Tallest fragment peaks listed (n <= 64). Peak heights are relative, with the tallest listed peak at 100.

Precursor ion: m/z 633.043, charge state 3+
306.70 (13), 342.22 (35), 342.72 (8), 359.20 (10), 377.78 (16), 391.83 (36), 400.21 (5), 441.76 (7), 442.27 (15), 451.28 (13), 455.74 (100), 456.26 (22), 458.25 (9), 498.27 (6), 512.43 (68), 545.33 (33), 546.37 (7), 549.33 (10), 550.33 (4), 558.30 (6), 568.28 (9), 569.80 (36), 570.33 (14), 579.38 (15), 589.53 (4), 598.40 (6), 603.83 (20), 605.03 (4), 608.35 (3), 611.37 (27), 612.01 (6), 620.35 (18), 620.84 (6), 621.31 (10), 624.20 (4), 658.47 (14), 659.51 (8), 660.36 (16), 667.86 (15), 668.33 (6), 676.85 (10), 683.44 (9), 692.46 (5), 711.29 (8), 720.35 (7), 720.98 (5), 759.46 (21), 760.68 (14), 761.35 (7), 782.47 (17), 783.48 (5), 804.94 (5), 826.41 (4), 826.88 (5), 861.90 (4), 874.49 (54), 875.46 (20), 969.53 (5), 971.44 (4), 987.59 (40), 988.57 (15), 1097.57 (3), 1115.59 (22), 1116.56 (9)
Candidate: (tmtpro)-HLGAVQLDTISVLAR
ID confidence: confident
Mods: a TMTpro tag on the N-terminus
Explained intensity: 72%
Bonds covered: 12 of 14
Precursor neutral mass: 1896.107 Da
Order not fixed by the main ion series: L2-G3, A14-R15
Fragment assignments:
y3	359.20
y4	458.25
y5	545.33
y6	658.47
y7	759.46
y8	874.49
y9	987.59
y10	1115.59
y10++	558.30
b1	442.27
b3++	306.70
b4	683.44
b5	782.47
b5++	391.83
b6++	455.74
b7++	512.43
b8++	569.80
b9++	620.35
b10++	676.85
b13++	826.41
y9-H2O	969.53
y10-H2O++	549.33
b9-H2O++	611.37
b10-H2O++	667.86
b4++ or y3-NH3	342.22
y5 iso1	546.37
y6 iso1	659.51
b5 iso1	783.48
y8 iso1	875.46
y9 iso1	988.57
y10 iso1	1116.56

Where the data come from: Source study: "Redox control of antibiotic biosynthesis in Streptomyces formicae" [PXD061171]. Organism of origin: Streptomyces formicae. Cleaved with trypsin. Acquisition details: instrument Orbitrap Eclipse, fragmentation CID. The fragment scans are low resolution (about ±0.5 m/z).